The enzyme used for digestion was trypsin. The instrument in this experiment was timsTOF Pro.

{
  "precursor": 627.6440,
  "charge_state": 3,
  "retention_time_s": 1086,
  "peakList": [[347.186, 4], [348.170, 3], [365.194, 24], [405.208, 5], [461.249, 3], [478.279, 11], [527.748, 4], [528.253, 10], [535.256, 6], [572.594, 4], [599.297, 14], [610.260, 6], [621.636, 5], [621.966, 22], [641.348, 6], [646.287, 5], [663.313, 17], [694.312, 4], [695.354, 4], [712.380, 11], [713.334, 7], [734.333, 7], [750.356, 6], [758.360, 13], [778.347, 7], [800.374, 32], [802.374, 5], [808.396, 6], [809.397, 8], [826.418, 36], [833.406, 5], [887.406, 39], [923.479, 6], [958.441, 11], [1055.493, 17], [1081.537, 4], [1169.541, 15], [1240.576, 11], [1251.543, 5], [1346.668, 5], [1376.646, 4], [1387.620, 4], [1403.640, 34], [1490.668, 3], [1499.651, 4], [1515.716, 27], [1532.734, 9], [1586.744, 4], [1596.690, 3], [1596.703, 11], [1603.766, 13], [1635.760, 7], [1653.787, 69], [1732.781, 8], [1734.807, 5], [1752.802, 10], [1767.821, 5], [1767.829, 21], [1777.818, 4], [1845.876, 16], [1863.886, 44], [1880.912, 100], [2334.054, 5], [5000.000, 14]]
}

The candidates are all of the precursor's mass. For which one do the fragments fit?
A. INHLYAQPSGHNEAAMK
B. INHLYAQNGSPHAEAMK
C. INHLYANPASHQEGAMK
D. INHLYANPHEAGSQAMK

Answer: C, INHLYANPASHQEGAMK. Matched b and y ions per candidate: 16 for A, 13 for B, 23 for C and 18 for D.

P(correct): 99%
Peak identities:
precursor: 1880.912
y15: 1653.787
y8: 887.406
b7: 826.418
y13: 1403.640
y7: 800.374
b14-17: 1515.716
b3: 365.194
precursor-17^3+: 621.966
y6: 663.313
y10: 1055.493
y11: 1169.541
b14-17^2+: 758.360
b15: 1603.766
b4: 478.279
y12: 1240.576
y9: 958.441
b6: 712.380
y10^2+: 528.253
b14: 1532.734
b7-17: 809.397
y15-18: 1635.760
y5: 535.256
b8: 923.479
b5: 641.348
y14-17^2+: 750.356
b7-17^2+: 405.208
precursor-18^3+: 621.636
y6-17: 646.287
b12: 1346.668
y16: 1767.821
b16: 1734.807
b3-18: 347.186
b15-17: 1586.744
b6-17: 695.354
b10: 1081.537
b3-17: 348.170
b4-17: 461.249